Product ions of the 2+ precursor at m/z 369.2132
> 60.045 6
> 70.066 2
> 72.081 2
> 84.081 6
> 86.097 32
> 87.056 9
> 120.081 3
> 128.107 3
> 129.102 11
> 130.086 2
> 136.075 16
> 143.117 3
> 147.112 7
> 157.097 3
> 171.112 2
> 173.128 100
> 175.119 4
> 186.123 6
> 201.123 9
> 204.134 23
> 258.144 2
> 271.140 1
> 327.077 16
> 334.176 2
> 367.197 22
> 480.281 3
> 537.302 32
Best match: SLGLYGK
ID confidence: 0.99
Formula: C34H56N8O10; Theoretical neutral mass: 736.4119 Da; Cleavages seen: 5 of 6; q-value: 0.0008; Observed mass: 736.412 Da; Stretches of unproven order: S1-L2
Peak identities:
60.045 → a1
84.081 → Imm-K-NH3
86.097 → Imm-L/I
129.102 → y1-H2O
130.086 → y1-NH3
136.075 → Imm-Y
143.117 → LG-CO internal
147.112 → y1
171.112 → LG internal
173.128 → a2
186.123 → y2-H2O
201.123 → b2
204.134 → y2
258.144 → b3
334.176 → GLY internal
367.197 → y3
480.281 → y4
537.302 → y5

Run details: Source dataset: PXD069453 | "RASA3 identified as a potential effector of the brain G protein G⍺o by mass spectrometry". Sample: Mus musculus. Recorded for this sample: material: whole brain lysate immunoprecipitate; treatment: control IgG IP; extract: gel plug in-gel tryptic digest. Protein cleavage by trypsin. Run on Q Exactive Plus.